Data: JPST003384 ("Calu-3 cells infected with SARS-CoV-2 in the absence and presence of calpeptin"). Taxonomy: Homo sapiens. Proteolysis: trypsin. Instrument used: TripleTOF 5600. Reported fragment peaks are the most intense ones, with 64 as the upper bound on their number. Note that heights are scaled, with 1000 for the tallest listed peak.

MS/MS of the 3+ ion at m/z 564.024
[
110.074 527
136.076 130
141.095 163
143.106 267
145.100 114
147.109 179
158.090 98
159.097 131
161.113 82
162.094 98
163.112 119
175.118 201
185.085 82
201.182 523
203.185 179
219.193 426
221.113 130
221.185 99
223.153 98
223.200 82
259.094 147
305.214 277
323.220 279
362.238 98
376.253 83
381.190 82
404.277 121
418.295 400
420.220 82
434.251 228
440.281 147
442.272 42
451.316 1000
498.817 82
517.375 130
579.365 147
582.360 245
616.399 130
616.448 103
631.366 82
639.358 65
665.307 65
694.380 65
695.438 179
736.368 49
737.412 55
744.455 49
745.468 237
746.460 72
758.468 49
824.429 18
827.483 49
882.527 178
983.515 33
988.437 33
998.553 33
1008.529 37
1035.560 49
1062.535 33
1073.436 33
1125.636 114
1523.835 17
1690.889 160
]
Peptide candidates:
#1 [+304.2054]-IVVEHIIMK[+304.2054], probable
Chemical formula: C64[13C]14H136N18[15N]2O18S
Calculated mass: 1689.0473 Da
Share of listed intensity explained: 25%
Cleavages seen: 7 of 8
Neutral mass: 1689.050 Da
Order taken from the database: V3-E4
Annotated peaks:
- y(1), 451.316
- y(2), 582.360
- y(3), 695.438
- b(1), 418.295
- b(2), 517.375
- b(4), 745.468
- b(5), 882.527